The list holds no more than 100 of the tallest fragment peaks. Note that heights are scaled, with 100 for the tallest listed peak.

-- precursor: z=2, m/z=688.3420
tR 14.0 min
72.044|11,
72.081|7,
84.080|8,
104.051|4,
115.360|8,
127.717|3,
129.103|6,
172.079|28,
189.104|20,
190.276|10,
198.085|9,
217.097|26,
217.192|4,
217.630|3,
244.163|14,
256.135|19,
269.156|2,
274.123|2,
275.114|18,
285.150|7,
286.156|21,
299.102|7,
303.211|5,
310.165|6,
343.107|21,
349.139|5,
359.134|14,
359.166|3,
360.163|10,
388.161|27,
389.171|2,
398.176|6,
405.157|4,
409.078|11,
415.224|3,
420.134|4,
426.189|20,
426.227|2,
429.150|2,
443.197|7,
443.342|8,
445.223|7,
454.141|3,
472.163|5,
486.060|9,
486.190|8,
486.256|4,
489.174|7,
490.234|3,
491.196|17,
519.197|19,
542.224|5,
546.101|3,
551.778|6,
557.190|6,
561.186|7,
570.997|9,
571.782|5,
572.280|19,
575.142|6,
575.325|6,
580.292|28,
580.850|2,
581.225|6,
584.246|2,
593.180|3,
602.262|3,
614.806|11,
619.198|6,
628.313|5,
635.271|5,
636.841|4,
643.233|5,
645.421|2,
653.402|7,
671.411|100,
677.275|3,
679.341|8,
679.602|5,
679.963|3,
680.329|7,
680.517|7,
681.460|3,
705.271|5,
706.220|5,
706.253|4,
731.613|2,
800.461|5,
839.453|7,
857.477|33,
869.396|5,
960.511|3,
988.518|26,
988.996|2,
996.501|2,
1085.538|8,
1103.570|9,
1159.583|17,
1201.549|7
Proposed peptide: CIGNMGEPASLKR
Conf.: high
PTMs: none | Calculated mass: 1374.6748 Da | Precursor error: -3.9 ppm | Share of listed intensity explained: 42% | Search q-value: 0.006 | Neutral mass: 1374.669 Da
Marked peaks:
m/z 671.41: y6
m/z 857.48: y8
m/z 580.29: y11++
m/z 388.16: b4
m/z 988.52: y9
m/z 217.10: b2
m/z 189.10: a2
m/z 519.20: b5
m/z 1159.58: y11
m/z 1085.54: y10-NH3
m/z 84.08: imm K-NH3
m/z 679.34: prec-H2O++
m/z 653.40: y6-H2O
m/z 1201.55: b12
m/z 839.45: y8-H2O
m/z 551.78: y10++
m/z 303.21: y2
m/z 800.46: y7
m/z 705.27: b7
m/z 571.78: y11-NH3++
m/z 628.31: y12-NH3++
m/z 486.26: y9-NH3++
m/z 636.84: y12++
m/z 104.05: imm M
m/z 274.12: b3

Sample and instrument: Protein digestion was performed with trypsin. Ions fragmented via CID.